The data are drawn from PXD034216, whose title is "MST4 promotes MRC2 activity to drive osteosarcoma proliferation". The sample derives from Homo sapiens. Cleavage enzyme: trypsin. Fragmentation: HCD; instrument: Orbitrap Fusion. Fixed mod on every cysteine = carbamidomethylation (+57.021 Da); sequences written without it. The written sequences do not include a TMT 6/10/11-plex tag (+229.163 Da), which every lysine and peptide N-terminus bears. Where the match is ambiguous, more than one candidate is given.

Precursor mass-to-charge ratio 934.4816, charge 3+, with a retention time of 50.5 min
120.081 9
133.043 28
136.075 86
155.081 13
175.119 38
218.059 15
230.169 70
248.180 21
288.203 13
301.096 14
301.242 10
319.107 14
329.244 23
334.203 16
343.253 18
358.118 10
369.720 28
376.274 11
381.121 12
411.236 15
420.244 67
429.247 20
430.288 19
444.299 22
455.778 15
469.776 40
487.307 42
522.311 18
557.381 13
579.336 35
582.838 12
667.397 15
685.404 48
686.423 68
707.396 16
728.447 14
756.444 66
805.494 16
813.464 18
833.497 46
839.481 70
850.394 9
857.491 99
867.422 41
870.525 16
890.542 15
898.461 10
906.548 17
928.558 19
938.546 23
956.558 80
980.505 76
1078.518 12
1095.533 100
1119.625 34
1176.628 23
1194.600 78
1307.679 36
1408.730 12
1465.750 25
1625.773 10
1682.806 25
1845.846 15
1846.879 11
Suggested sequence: VTGPTATVYGCGTLVDLCQGPHLR
Match confidence: very high, 99%
Runners-up: -
PTMs: only the fixed ones
Formula: C118[13C]4H198N33[15N]O37S2
Mass error: +0.9 ppm
Bond coverage: 20 of 23
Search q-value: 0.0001
Observed mass: 2800.423 Da
Order not fixed by the main ion series: V1-T2, P4-T5, P21-H22
Ion assignments: y(1) 175.12, y(2) 288.20, y(4) 522.31, y(5) 579.34, y(6) 707.40, y(7) 867.42, y(8) 980.51, y(9) 1095.53, y(10) 1194.60, y(11) 1307.68, y(12) 1408.73, y(13) 1465.75, y(14) 1625.77, y(15) 1682.81, y(16) 1845.85, b(2) 430.29, b(3) 487.31, b(5) 685.40, b(6) 756.44, b(7) 857.49, b(8) 956.56, b(9) 1119.63, b(10) 1176.63, y(7)-NH3 850.39, y(9)-NH3 1078.52, b(5)-H2O 667.40, b(7)-H2O 839.48, b(8)-H2O 938.55, a(1) 301.24, a(6) 728.45, a(8) 928.56, int. GP 155.08, int. GC 218.06, int. CGT-H2O 301.10, int. CGT 319.11, int. YGC 381.12, imm. C(cam) 133.04, imm. Y 136.08, intact tag 230.17